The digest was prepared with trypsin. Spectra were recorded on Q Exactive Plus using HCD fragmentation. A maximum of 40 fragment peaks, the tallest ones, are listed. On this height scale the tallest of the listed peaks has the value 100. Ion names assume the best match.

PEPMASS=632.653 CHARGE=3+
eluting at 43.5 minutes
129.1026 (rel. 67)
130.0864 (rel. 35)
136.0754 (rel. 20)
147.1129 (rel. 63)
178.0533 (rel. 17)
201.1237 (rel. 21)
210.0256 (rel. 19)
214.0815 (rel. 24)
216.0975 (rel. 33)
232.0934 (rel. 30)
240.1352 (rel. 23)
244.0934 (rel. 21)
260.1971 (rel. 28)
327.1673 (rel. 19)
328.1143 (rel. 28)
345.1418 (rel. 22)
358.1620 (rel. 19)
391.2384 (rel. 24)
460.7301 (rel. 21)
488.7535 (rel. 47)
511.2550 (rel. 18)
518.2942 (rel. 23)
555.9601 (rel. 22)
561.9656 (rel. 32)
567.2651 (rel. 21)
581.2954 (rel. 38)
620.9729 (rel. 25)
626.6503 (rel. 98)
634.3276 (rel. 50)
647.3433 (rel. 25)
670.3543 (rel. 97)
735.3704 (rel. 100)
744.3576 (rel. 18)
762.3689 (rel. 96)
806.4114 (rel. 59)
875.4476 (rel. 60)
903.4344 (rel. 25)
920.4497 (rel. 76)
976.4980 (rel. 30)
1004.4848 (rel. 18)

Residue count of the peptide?
Residues: 16.

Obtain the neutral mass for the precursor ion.
Computed: 1894.937 Da. Method: (m/z − 1.00728) × 3.

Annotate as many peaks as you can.
m/z 147.1129: y1
m/z 260.1971: y2
m/z 391.2384: y3
m/z 634.3276: y5
m/z 735.3704: y6
m/z 806.4114: y7
m/z 920.4497: y8
m/z 460.7301: y8²⁺
m/z 511.2550: y9²⁺
m/z 518.2942: b4
m/z 647.3433: b5
m/z 762.3689: b6
m/z 875.4476: b7
m/z 976.4980: b8
m/z 488.7535: b8²⁺
m/z 581.2954: b10²⁺
m/z 129.1026: y1-H2O
m/z 130.0864: y1-NH3
m/z 903.4344: y8-NH3
m/z 1004.4848: y9-NH3
m/z 240.1352: b2-H2O
m/z 744.3576: b6-H2O
m/z 626.6503: precursor-H2O³⁺
m/z 216.0975: TN internal
m/z 244.0934: NE internal
m/z 345.1418: TNE internal
m/z 358.1620: LED internal

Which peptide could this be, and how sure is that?
* KEFLEDLTNATNEMIK	0.99

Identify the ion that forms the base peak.
The peak at m/z 735.3704 comes from y6, that is, the last 6 residues (TNEMIK), charge 1+.

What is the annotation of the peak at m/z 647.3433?
m/z 647.3433 is b5: the first 5 residues (KEFLE), charge 1+.

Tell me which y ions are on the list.
y1, y2, y3, y5, y6, y7, y8 and y9.

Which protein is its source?
Calcium-binding protein 4a (cbpD1, Q54RF4), residues 5 to 20.